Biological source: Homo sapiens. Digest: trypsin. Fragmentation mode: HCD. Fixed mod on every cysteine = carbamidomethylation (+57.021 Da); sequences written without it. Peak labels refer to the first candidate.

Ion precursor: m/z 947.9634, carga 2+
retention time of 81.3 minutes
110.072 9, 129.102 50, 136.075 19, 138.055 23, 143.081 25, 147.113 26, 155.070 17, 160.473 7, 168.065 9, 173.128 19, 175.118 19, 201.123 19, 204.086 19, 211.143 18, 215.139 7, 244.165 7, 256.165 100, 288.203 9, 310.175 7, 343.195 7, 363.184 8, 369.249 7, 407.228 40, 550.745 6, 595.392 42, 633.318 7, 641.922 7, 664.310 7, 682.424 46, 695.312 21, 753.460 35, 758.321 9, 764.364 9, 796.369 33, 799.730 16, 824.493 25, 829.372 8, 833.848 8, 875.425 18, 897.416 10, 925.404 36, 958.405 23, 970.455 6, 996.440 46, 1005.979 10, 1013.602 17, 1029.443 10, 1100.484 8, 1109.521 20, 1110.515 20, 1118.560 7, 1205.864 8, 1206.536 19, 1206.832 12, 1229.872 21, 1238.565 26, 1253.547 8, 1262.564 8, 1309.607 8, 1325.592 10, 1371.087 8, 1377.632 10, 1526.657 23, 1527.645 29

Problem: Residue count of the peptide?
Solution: Length: 17 residues.

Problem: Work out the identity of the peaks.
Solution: 147.11 y1; 310.18 y2; 407.23 y3; 695.31 y5; 796.37 y6; 925.40 y7; 996.44 y8; 1109.52 y9; 1238.57 y10; 1325.59 y11; 1526.66 y13; 143.08 b2; 256.17 b3; 369.25 b4; 129.10 y1-H2O; 136.08 imm Y; 1110.52 y9 isotope

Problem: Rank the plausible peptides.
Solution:
1) AALLSNSELAETCQPYK 0.99

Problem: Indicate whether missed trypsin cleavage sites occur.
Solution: No missed cleavages.

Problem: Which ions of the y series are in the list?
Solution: y1, y2, y3, y5, y6, y7, y8, y9, y10, y11 and y13.

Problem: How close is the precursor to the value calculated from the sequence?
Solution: Using the theoretical m/z of 947.9644, one obtains an error of -1.0 ppm.